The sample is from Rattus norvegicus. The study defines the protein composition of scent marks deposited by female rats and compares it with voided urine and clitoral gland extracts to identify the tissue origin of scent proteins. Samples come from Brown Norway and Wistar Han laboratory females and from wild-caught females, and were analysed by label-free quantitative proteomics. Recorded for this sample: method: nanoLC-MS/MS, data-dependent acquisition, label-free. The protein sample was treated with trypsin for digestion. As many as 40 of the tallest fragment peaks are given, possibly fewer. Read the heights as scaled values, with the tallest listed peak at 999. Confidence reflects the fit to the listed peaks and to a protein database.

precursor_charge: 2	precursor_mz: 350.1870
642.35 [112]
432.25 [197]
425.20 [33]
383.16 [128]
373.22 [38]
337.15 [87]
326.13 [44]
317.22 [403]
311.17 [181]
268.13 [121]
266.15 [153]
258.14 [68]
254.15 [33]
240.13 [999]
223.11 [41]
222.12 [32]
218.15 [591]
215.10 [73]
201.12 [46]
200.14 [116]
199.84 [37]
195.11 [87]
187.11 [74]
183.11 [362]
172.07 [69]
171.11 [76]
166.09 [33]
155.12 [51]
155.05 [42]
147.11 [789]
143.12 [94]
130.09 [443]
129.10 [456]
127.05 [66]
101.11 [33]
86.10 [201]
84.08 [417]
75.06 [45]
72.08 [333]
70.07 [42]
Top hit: GN(-17.03)LDVAK 0.55
Observed mass: 698.359 Da
Fragment matches: 72.08 -> immonium V; 84.08 -> immonium K-NH3; 86.10 -> immonium L/I; 101.11 -> immonium K; 127.05 -> a2; 129.10 -> y1-H2O; 130.09 -> y1-NH3; 143.12 -> int VA-CO; 147.11 -> y1; 155.05 -> b2; 171.11 -> int VA; 187.11 -> int DV-CO; 200.14 -> y2-H2O; 201.12 -> y2-NH3; 215.10 -> int DV; 218.15 -> y2; 240.13 -> a3; 268.13 -> b3; 317.22 -> y3; 326.13 -> int N(-17.03)LD; 383.16 -> b4; 425.20 -> int N(-17.03)LDV; 432.25 -> y4; 642.35 -> y6